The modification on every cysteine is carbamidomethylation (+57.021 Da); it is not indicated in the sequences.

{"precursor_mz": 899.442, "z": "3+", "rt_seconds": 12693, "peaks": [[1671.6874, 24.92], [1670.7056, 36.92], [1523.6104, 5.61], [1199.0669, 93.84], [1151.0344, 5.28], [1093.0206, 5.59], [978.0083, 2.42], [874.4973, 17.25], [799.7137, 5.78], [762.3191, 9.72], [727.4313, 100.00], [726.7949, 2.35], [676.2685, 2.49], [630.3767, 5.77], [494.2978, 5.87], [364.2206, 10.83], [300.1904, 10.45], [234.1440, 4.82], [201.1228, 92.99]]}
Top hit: SLVPDDDYLTRDMETAFPPSLVSK [0.90]
Calculated monoisotopic mass: 2695.3051 Da; Matched intensity: 80%; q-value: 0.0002; Protein: NAD-specific glutamate dehydrogenase (gdhB, Q88L55); Taxon: Pseudomonas putida; Measured neutral mass: 2695.304 Da
Annotation: b2 (201.1228); y2 (234.1440); b3 (300.1904); y7++ (364.2206); internal PPSLV (494.2978); y6 (630.3767); y7 (727.4313); y21+++ (799.7137); y8 (874.4973); y17++ (978.0083); y19++ (1093.0206); y21++ (1199.0669)

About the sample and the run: Material from Pseudomonas putida KT2440 was analysed. Sample conditions: strain: PaW85 (KT2440 isogenic); material: whole cells; genotype: truA deletion; medium: M9 glucose + casamino acids; time: mid-log phase. Protease used: trypsin. Instrument for these spectra: LTQ Orbitrap XL.